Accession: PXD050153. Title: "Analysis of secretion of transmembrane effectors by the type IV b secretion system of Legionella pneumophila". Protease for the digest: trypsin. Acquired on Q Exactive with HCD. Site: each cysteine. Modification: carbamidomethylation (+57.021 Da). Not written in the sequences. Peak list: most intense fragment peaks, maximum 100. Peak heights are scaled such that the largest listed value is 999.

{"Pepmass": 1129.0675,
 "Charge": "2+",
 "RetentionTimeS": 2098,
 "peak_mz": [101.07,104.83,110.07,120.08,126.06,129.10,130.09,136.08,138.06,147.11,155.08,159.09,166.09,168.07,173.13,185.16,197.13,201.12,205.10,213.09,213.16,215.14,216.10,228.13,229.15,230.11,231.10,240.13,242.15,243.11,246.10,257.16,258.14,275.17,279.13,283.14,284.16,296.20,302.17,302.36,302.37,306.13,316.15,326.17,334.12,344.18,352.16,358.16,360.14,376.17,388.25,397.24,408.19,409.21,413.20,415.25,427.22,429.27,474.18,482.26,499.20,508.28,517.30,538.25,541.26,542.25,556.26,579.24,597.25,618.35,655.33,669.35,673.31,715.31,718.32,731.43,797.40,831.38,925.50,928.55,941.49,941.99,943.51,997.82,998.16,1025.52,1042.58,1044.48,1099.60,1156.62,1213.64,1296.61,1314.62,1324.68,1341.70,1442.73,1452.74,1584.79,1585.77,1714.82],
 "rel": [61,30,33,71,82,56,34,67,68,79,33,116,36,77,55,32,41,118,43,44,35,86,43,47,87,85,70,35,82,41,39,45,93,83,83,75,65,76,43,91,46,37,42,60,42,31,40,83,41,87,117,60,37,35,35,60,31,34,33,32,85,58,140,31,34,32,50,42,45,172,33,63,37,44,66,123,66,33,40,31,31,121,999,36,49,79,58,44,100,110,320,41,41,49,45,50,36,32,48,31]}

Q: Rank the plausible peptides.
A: LSITQEDQ[+0.9840]QGGGVPDLTELQK, probability 0.85 or LSITQ[+0.9840]EDQQGGGVPDLTELQK, probability 0.10

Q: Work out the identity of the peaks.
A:
| m/z | ion |
|---|---|
| 101.07 | imm. Q |
| 129.10 | y1-H2O |
| 130.09 | y1-NH3 |
| 147.11 | y1 |
| 173.13 | a2 |
| 197.13 | int VP |
| 201.12 | b2 |
| 213.09 | int PD |
| 215.14 | int IT |
| 230.11 | int TQ |
| 231.10 | int TE |
| 242.15 | int LQ |
| 243.11 | int QGG |
| 257.16 | y2-H2O |
| 258.14 | y2-NH3 |
| 275.17 | y2 |
| 284.16 | int SIT-H2O |
| 296.20 | b3-H2O |
| 302.17 | int SIT |
| 326.17 | int PDL |
| 344.18 | int LTE |
| 388.25 | y3 |
| 397.24 | b4-H2O |
| 415.25 | b4 |
| 427.22 | int PDLT |
| 474.18 | int TQED |
| 517.30 | y4 |
| 556.26 | int PDLTE |
| 618.35 | y5 |
| 655.33 | b6-NH3 |
| 669.35 | int PDLTEL |
| 731.43 | y6 |
| 925.50 | y8-H2O |
| 943.51 | y8 |
| 1042.58 | y9 |
| 1044.48 | b9 |
| 1099.60 | y10 |
| 1156.62 | y11 |
| 1213.64 | y12 |
| 1296.61 | b13-H2O |
| 1314.62 | b13 |
| 1324.68 | y13-NH3 |
| 1341.70 | y13 |
| 1452.74 | y14-H2O |
| 1585.77 | y15 |
| 1714.82 | y16 |

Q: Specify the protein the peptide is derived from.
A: Protein BatD (JBK99_14040, A0AAN5Q5C9), residues 41 to 61; it is shared, with other genes numbering 4.

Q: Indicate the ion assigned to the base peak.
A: The ion at m/z 943.51 is y8, corresponding to the last 8 residues (PDLTELQK), charge 1+.

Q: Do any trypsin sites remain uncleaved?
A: None were missed.

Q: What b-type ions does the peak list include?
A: b2, b4, b9 and b13.